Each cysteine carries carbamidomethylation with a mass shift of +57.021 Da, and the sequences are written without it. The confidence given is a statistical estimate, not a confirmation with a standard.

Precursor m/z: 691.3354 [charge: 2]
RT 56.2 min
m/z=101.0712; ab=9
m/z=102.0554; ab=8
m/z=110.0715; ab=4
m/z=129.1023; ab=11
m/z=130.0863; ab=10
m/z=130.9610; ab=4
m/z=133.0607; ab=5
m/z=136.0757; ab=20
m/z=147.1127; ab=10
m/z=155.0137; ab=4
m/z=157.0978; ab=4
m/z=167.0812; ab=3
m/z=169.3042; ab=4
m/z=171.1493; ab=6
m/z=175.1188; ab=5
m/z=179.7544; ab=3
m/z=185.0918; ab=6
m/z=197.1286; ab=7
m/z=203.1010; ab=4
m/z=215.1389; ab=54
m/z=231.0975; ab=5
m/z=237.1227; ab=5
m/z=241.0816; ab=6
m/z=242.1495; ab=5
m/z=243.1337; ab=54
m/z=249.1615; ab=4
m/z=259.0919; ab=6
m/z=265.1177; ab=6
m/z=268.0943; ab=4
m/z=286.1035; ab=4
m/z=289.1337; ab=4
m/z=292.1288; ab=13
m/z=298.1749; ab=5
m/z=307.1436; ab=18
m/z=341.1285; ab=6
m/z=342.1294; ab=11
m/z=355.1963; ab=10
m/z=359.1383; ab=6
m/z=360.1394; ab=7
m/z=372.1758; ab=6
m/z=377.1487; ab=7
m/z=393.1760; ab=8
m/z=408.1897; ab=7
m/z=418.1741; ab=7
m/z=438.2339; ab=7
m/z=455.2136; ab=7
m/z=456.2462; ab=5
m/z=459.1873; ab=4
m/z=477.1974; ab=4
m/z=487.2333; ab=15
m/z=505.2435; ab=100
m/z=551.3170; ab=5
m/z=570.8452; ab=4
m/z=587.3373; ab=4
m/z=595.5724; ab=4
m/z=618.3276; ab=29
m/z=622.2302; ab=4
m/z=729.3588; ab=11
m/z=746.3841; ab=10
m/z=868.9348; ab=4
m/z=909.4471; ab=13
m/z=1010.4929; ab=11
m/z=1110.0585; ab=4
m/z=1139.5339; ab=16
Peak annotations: [(147.1127, "y1 +K"), (307.1436, "y2 +C"), (408.1897, "y3 +T"), (505.2435, "y4 +P"), (618.3276, "y5 +L"), (746.3841, "y6 +Q"), (909.4471, "y7 +Y"), (1010.4929, "y8 +T"), (1139.5339, "y9 +E"), (243.1337, "b2 +IE"), (372.1758, "b3 +E"), (129.1023, "y1-18"), (130.0863, "y1-17"), (289.1337, "y2-18"), (487.2333, "y4-18"), (729.3588, "y6-17"), (455.2136, "b4-18"), (215.1389, "a2"), (203.1010, "int(ET-28)"), (231.0975, "int(ET)"), (237.1227, "int(TY-28)"), (241.0816, "int(EE-18)"), (242.1495, "int(QL)"), (259.0919, "int(EE)"), (265.1177, "int(TY)"), (292.1288, "int(YQ)"), (341.1285, "int(PTC-18)"), (342.1294, "int(EET-18)"), (359.1383, "int(PTC)"), (360.1394, "int(EET)"), (393.1760, "int(TYQ)"), (101.0712, "imm. Q"), (102.0554, "imm. E"), (136.0757, "imm. Y")]
Interpretation: IEETYQLPTCK 99%
Molecular formula: C60H96N14O21S
Monoisotopic mass: 1380.6595 Da
Precursor error: -2.4 ppm
Explained intensity: 78%
Bonds covered: 9 of 10

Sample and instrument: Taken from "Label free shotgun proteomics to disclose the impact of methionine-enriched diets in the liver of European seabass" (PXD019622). Taxon: Dicentrarchus labrax. Recorded for this sample: material: liver; time: 85 days of feeding. The digest was prepared with trypsin. MS/MS acquired on Q Exactive.